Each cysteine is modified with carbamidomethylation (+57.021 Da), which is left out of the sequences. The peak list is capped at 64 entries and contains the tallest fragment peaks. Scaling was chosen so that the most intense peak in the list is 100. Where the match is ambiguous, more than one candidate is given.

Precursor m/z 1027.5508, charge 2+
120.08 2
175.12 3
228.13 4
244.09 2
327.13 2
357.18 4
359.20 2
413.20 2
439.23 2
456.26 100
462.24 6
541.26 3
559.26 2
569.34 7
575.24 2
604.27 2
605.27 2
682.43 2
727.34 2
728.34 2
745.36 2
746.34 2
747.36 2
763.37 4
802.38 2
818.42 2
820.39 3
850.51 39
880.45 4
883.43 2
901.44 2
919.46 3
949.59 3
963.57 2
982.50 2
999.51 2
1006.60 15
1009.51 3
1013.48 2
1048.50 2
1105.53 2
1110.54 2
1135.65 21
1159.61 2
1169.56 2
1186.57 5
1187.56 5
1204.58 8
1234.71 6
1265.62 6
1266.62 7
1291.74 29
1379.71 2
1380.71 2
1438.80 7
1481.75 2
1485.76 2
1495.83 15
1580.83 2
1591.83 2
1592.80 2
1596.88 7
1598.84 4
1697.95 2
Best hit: LNETTGFGVEGVPALIPPSR (confidence 99%)
PTMs: none
Share of listed intensity explained: 83%
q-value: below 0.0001
Precursor neutral mass: 2053.087 Da
Order taken from the database: L1-N2, P13-A14, P18-S19
Ions assigned:
120.08	immonium F
175.12	y1
228.13	b2
244.09	int NE
357.18	b3
359.20	y3
439.23	y4-NH3
456.26	y4
541.26	b5-H2O
559.26	b5
569.34	y5
682.43	y6
745.36	b7-H2O
746.34	b7-NH3
763.37	b7
802.38	b8-H2O
820.39	b8
850.51	y8
901.44	b9-H2O
919.46	b9
949.59	y9
1006.60	y10
1048.50	b10
1105.53	b11
1135.65	y11
1186.57	b12-H2O
1187.56	b12-NH3
1204.58	b12
1234.71	y12
1291.74	y13
1438.80	y14
1485.76	b15
1495.83	y15
1580.83	b16-H2O
1596.88	y16
1598.84	b16
1697.95	y17

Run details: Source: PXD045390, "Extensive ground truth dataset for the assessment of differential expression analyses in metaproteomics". The peptides come from proteins digested with trypsin. The measurements used Orbitrap Exploris 480 as the mass spectrometer and HCD for fragmentation.